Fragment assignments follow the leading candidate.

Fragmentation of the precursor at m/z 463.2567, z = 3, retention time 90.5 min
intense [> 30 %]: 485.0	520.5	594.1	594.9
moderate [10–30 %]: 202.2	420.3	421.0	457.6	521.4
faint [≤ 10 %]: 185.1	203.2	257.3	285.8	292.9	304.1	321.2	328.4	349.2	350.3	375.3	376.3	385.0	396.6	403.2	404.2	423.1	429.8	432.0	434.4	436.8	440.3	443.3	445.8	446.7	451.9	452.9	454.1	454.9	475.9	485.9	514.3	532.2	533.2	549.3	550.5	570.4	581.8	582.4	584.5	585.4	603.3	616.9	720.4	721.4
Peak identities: b2-NH3 (185.1), b2 (202.2), y4^2 (328.4), b3 (349.2), b3 M+1 (350.3), y5^2 (385.0), y9^3 (396.6), b4 or y6^2 (420.3), precursor-H2O^3 (457.6), y7^2 (485.0), y8^2 (520.5), b5-NH3 (532.2), b5-NH3 M+1 (533.2), y9^2 (594.1)
Matches:
#1 SNFAEALAAHK[TMT6plex], confident
Elemental formula: C59[13C]4H99N16[15N]O18 | Error: +1.7 ppm | Share of listed intensity explained: 66% | Bond coverage: 5 of 10 | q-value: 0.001 | Source protein: Protein disulfide-isomerase (P4HB, P07237) | Residues: 32-42 | Taxon: Homo sapiens | Measured neutral mass: 1386.748 Da | Order not fixed by the main ion series: S1-N2, E5-A6, A8-K11

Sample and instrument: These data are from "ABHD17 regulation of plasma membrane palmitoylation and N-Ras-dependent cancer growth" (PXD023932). Sample source (organism): Homo sapiens. The sample: strain: OCI-AML3; material: cells. Proteins were digested with trypsin. Ions fragmented via CID. Fragments were measured at unit resolution, so match them within 0.5 m/z.